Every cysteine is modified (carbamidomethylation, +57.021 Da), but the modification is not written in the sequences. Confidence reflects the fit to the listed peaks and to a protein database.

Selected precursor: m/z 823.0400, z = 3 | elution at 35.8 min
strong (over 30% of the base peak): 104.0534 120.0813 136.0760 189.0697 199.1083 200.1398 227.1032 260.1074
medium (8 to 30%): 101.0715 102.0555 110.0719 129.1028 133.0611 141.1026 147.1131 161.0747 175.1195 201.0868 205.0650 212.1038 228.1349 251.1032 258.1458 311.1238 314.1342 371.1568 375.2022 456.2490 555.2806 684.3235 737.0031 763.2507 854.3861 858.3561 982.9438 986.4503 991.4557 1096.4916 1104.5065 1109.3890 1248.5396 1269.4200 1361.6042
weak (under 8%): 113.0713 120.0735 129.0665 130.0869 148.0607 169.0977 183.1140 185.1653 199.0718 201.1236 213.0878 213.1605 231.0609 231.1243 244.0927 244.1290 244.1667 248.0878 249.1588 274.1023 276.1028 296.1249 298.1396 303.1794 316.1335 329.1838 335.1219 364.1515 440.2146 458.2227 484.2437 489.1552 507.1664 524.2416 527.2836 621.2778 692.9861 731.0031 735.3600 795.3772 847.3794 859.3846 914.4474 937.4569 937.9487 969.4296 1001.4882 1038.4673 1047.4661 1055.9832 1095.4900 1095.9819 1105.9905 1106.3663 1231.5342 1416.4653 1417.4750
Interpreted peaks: 101.0715: int. GA-CO, 102.0555: Imm-E, 104.0534: Imm-M, 110.0719: Imm-H, 120.0813: Imm-F, 129.0665: int. GA, 133.0611: y1, 136.0760: Imm-Y, 141.1026: int. AP-CO, 161.0747: a2, 169.0977: int. AP, 189.0697: b2, 199.1083: int. PE-CO, 201.0868: int. AE, 227.1032: int. PE, 231.0609: y2-NH3, 244.1290: int. DK, 248.0878: y2, 258.1458: int. SGL, 260.1074: b3, 274.1023: int. ESG, 296.1249: int. PES-H2O, 298.1396: int. APE, 314.1342: int. PES, 329.1838: int. SGLA, 335.1219: y3, 364.1515: int. AEY, 371.1568: int. PESG, 484.2437: int. PESGL, 489.1552: y5-H2O, 507.1664: y5, 555.2806: int. PESGLA, 854.3861: y15-NH3 2+, 858.3561: y8, 969.4296: y9-NH3, 982.9438: y18-NH3 2+, 986.4503: y9, 991.4557: y18 2+, 1047.4661: y19-NH3 2+, 1055.9832: y19 2+, 1095.4900: y20-H2O 2+, 1095.9819: y20-NH3 2+, 1096.4916: y20-NH3 2+ 13C, 1104.5065: y20 2+, 1231.5342: y11-NH3, 1248.5396: y11
Candidates:
* MGAPESGLAEYLFDKHTLGDSDN (99%)
Chemical formula: C106H159N27O39S; Mass error: -1.1 ppm; Explained intensity: 64%; Protein match: Ferritin heavy chain (FTH1, P02794); Protein's organism: Homo sapiens

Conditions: Sample origin: Homo sapiens. Recorded for this sample: run type: fraction series; material: post-mortem brain tissue; clinical group: dementia; fraction: ERLIC fraction 10. Acquired with HCD fragmentation.